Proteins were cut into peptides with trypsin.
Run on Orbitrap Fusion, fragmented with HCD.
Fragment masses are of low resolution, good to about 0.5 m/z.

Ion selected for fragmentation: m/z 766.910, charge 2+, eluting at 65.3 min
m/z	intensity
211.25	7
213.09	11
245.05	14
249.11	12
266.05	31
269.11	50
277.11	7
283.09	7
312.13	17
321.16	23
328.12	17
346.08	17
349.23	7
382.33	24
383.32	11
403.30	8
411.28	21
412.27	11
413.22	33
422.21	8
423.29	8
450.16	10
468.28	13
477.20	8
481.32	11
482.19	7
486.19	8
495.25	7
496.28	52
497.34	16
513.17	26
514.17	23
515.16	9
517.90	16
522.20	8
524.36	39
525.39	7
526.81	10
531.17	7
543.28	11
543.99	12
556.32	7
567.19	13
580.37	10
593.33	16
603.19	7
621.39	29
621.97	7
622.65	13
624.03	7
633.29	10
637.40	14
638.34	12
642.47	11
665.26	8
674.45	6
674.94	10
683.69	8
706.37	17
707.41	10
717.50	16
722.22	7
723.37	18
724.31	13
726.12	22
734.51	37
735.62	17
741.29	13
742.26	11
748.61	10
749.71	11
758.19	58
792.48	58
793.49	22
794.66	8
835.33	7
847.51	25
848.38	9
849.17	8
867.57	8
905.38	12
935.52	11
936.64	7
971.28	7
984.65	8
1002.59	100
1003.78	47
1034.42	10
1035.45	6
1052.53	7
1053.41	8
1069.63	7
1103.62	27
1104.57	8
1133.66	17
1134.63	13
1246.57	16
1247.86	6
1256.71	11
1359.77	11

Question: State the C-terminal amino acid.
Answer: It is histidine (H).

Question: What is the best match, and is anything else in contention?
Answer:
1. QGPM[+15.9949]TPLPDVVIIH (very high, 99%)

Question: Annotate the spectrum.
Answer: b3-NH3 at 266.05, y2 at 269.11, b3 at 283.09, y3 at 382.33, b4-NH3 at 413.22, y4 at 481.32, b5-H2O at 513.17, b5 at 531.17, y5 at 580.37, y12 2+ at 674.45, b7-H2O at 723.37, b7 at 741.29, precursor-H2O 2+ at 758.19, y7 at 792.48, y7 isotope at 793.49, b9-H2O at 935.52, b9-H2O isotope at 936.64, y9 at 1002.59, y9 isotope at 1003.78, b10-H2O at 1034.42, b10 at 1052.53, y10 at 1103.62, y10 isotope at 1104.57, b12-H2O at 1246.57, b13-H2O at 1359.77

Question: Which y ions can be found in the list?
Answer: y2, y3, y4, y5, y7, y9, y10 and y12.